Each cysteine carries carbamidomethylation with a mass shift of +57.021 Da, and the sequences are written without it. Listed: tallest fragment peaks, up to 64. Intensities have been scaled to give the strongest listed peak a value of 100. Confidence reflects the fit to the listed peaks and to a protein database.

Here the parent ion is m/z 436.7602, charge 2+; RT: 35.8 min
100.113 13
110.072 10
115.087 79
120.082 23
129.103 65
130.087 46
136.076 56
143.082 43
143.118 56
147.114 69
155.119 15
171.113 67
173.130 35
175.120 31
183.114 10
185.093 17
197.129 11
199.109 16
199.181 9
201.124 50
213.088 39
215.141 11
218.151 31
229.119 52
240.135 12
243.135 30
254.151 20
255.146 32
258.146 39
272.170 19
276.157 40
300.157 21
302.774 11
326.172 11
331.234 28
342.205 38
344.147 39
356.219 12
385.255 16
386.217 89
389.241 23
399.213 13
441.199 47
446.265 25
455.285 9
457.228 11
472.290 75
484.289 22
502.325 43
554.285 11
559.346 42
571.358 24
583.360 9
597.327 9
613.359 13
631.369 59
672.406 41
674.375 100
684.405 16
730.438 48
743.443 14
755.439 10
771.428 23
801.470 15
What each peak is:
ion	m/z
a2	115.09
y1-H2O	129.10
y1-NH3	130.09
b2	143.08
y1	147.11
y2-H2O	258.15
y2	276.16
AVE internal	300.16
VEL internal	342.21
ELI internal	356.22
y3	389.24
y4	502.33
y5-H2O	613.36
y5	631.37
y6	730.44
y7	801.47
Call: AAVELIEK, confident
PTMs: none; Formula: C39H69N9O13; Theoretical neutral mass: 871.5015 Da; Precursor mass error: +5.0 ppm; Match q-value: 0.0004; Organism: Rattus norvegicus; Measured neutral mass: 871.506 Da
Likely co-fragmented peptide: TPDIDLAK (2+), giving b2 199.11, y2 218.15, y3 331.23, y4 446.27, y5 559.35, y6 674.38, y7 771.43

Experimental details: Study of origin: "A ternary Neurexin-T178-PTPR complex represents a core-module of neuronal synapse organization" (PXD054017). The study covers Mus musculus and Rattus norvegicus. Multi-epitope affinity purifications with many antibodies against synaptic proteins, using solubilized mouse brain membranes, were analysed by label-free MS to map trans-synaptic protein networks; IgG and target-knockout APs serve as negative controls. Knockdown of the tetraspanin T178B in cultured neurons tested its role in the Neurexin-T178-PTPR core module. The proteins underwent trypsin digestion. For these spectra the fragmentation method was HCD.